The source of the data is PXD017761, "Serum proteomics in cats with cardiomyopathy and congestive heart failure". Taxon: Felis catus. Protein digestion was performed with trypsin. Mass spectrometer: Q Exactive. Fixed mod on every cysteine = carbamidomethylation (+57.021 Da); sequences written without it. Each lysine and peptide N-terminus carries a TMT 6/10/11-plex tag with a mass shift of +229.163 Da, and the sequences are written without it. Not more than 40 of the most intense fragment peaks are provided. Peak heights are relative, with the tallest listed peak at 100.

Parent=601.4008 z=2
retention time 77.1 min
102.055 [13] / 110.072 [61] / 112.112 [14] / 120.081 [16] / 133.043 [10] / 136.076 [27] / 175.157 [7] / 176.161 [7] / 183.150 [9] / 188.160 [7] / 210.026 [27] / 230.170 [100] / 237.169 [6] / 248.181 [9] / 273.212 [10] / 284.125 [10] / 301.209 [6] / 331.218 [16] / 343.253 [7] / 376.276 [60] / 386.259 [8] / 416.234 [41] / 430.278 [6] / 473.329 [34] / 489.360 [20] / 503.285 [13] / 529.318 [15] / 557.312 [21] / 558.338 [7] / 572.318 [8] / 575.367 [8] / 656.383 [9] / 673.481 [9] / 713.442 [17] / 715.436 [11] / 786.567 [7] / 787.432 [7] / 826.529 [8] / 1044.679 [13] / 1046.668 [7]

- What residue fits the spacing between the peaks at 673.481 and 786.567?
  That is a gap of 113.086, so it matches leucine or isoleucine (L/I) (residue mass 113.084).

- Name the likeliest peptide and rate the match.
  ADIALLK (high, 95%)

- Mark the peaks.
  y1 376.276, y2 489.360, y4 673.481, y5 786.567, b1 301.209, b2 416.234, b3 529.318, b5 713.442, b6 826.529, a1 273.212, tag ion 230.170

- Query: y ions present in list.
  y1, y2, y4 and y5.

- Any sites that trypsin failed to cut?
  It has none.

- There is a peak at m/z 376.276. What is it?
  The ion at m/z 376.276 is y1, corresponding to the last residue (K), charge 1+.

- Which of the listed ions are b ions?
  b1, b2, b3, b5 and b6.